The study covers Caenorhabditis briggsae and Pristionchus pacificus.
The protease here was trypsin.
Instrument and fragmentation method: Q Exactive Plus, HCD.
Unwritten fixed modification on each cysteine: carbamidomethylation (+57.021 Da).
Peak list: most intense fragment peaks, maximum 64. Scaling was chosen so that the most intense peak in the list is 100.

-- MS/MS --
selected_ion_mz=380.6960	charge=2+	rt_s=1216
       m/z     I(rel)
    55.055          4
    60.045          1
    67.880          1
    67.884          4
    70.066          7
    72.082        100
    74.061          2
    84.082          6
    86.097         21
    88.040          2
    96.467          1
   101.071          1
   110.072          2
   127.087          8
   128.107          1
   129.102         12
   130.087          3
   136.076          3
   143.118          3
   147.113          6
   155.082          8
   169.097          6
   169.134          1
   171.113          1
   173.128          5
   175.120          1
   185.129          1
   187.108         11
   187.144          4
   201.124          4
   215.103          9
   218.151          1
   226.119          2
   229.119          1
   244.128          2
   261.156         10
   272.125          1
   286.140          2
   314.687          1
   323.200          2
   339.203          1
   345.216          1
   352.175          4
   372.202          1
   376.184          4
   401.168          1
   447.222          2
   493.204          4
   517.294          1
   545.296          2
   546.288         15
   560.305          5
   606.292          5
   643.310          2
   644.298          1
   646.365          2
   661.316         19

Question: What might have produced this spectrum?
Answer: VDGLDNK
Estimated probability: 99%

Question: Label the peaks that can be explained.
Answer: 72.082 (imm(V)), 84.082 (imm(K-NH3)), 86.097 (imm(L/I)), 88.040 (imm(D)), 129.102 (y(1)-H2O), 130.087 (y(1)-NH3), 143.118 (internal GL-CO), 147.113 (y(1)), 171.113 (internal GL), 187.108 (a(2)), 201.124 (internal LD-CO), 215.103 (b(2)), 229.119 (internal LD), 244.128 (a(3)), 261.156 (y(2)), 272.125 (b(3)), 286.140 (internal DGL), 376.184 (y(3)), 401.168 (internal DGLD), 546.288 (y(5)), 643.310 (y(6)-H2O), 661.316 (y(6))

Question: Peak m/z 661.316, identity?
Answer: That's y(6) at m/z 661.316, in other words the last 6 residues (DGLDNK), charge 1+.

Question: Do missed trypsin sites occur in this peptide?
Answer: None were missed.

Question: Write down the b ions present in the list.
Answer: b2 and b3.